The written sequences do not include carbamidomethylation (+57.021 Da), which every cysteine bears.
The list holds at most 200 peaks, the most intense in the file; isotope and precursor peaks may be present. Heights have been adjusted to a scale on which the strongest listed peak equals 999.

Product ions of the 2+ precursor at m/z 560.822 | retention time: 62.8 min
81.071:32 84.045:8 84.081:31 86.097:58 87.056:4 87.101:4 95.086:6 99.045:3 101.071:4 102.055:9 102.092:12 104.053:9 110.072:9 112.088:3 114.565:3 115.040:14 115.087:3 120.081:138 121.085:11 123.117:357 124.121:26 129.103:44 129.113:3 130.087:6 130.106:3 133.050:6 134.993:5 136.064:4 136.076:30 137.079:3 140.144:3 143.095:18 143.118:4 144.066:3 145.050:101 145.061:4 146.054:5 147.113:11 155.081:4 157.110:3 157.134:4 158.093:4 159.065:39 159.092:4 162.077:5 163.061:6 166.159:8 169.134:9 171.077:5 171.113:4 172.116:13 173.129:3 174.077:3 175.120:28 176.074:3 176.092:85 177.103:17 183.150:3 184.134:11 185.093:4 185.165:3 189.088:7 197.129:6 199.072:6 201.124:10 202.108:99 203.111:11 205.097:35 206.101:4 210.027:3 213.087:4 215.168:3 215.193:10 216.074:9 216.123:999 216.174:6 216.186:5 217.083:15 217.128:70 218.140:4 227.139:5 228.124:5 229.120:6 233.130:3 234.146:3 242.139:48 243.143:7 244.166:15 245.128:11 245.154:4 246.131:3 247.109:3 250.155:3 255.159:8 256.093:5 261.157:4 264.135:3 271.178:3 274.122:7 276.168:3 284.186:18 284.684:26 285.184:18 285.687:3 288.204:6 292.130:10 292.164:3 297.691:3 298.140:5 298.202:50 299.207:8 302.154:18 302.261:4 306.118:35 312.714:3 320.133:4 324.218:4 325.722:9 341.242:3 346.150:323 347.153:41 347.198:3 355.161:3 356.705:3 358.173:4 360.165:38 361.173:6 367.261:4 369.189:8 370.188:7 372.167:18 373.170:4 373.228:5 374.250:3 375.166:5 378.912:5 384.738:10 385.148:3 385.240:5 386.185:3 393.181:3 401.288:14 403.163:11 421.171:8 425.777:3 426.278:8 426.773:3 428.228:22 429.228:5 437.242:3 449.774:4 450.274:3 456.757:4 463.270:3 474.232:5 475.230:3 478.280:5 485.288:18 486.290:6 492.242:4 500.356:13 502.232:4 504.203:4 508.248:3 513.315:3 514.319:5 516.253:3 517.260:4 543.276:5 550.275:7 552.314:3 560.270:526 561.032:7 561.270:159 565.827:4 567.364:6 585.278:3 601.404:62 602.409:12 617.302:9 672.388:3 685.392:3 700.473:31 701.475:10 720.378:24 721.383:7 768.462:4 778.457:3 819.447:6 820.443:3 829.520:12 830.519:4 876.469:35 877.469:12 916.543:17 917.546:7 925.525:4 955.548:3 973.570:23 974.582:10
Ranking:
#1 FGSEVTVLIR (confidence 0.99)
Modified residues: none
Formula: C51H85N13O15
Matched intensity: 13%
Cleavages seen: 9 of 9
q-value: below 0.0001
Protein's organism: Ectocarpus siliculosus
Neutral mass: 1119.629 Da
Residues whose order the peaks leave open: none
Fragment assignments:
ion	m/z
y1	175.120
y2	288.204
y3	401.288
y4	500.356
y5	601.404
y6	700.473
y7	829.520
y8	916.543
y9	973.570
b2	205.097
b3	292.130
b4	421.171
y1-H2O	157.110
y1-NH3	158.093
y2-NH3	271.178
y8-H2O²⁺	449.774
y9-H2O²⁺	478.280
b3-H2O	274.122
b4-H2O	403.163
b5-H2O	502.232
a2	177.103
a3	264.135
a4	393.181
precursor-NH3²⁺	552.314
immonium E-H2O	84.045
immonium L/I	86.097
immonium E	102.055
immonium R-NH3	112.088
immonium F	120.081
immonium R	129.113
immonium L/I M+1	87.101
immonium F M+1	121.085
b2 M+1	206.101
y8-H2O²⁺ M+1	450.274
y5 M+1	602.409
y6 M+1	701.475
y7 M+1	830.519
y8 M+1	917.546
Likely co-fragmented peptide: MIGVGINGFGR, 2+, precursor 560.80. Ions: b3 302.154, y5 550.275, y7 720.378, y8 819.447, y9 876.469

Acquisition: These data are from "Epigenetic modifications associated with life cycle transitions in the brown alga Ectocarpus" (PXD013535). In terms of species, the sample is from Ectocarpus siliculosus. The sample: strain: Ec32; material: histones from isolated nuclei; extract: acid-extracted histones, SDS-PAGE gel band, protease digest. The digesting enzyme was trypsin. Acquisition: HCD on Q Exactive HF-X.